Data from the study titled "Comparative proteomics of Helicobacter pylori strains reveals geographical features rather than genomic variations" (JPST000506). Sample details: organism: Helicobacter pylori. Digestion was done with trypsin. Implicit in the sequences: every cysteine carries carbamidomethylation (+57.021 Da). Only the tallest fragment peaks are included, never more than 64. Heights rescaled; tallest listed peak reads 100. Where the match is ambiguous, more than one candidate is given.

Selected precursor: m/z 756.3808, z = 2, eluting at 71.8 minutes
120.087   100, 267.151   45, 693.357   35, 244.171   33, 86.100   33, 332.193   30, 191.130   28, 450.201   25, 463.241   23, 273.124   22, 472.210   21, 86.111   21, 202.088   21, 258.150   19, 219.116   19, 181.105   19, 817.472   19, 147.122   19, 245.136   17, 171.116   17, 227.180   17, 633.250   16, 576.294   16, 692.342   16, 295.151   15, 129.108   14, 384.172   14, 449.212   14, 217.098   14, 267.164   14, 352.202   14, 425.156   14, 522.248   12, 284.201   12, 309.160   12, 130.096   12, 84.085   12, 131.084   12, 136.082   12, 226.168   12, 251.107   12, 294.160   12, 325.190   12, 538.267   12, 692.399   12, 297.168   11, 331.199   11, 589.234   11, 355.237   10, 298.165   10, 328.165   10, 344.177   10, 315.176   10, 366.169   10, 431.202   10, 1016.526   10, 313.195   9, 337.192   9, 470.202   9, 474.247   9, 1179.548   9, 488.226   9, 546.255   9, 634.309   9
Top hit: FFNSAQAGIIMGQK
Estimated confidence: highly likely
Elemental formula: C68H106N18O19S; Calculated mass: 1510.7602 Da; Precursor mass error: -8.7 ppm; Explained intensity: 20%; Bond coverage: 6 of 13; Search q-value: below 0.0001; Protein match: L-seryl-tRNA(Sec) selenium transferase (selA, O26043); Residues: 222-235; Protein's organism: Helicobacter pylori; Neutral mass: 1510.747 Da
Peak identities: {"imm(L/I)": 86.100, "y2-NH3": 258.150, "a2": 267.151, "b2": 295.151, "y3-NH3": 315.176, "y3": 332.193, "y4": 463.241, "y5": 576.294, "y8": 817.472, "y10": 1016.526}